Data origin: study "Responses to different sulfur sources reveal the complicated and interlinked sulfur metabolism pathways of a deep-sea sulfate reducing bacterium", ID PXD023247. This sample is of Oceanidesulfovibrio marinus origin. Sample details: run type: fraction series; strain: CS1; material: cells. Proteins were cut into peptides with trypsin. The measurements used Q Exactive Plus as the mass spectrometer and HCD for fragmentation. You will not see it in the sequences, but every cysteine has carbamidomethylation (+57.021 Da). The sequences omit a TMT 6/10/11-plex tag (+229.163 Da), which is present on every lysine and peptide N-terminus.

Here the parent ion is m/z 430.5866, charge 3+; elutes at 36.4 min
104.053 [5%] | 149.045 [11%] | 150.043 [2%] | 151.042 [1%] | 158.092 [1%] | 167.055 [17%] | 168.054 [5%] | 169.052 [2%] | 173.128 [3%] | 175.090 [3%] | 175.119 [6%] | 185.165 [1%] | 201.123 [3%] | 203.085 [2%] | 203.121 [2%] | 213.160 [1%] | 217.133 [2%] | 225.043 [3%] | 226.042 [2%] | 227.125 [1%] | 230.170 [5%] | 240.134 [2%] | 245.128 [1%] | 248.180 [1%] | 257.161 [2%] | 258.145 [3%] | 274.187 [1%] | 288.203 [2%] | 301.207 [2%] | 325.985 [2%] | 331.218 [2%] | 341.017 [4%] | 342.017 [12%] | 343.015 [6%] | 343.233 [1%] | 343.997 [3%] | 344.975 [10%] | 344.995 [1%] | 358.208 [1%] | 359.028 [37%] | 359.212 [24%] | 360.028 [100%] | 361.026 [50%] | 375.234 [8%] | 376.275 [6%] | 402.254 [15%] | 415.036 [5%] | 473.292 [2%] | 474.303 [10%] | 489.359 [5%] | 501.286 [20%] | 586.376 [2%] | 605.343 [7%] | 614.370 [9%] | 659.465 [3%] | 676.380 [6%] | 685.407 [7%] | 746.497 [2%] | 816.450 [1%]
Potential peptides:
1) AEAIAMVTVR	99%
Elemental formula: C53[13C]4H101N14[15N]O16S | Mass error: +0.3 ppm | Explained intensity: 24% | Bond coverage: 8 of 9 | Protein: Formate dehydrogenase-N subunit alpha (fdnG, A0ABX6NIA5) | Organism: Oceanidesulfovibrio marinus | Neutral mass: 1288.738 Da
Peak labels:
y1 175.119
y2 274.187
y3 375.234
y4 474.303
y5 605.343
y6 676.380
b1 301.207
b3 501.286
b4 614.370
b5 685.407
b6 816.450
y1-NH3 158.092
y2-NH3 257.161
y3-NH3 358.208
a2 402.254
a3 473.292
a4 586.376
Imm-M 104.053
intact tag 230.170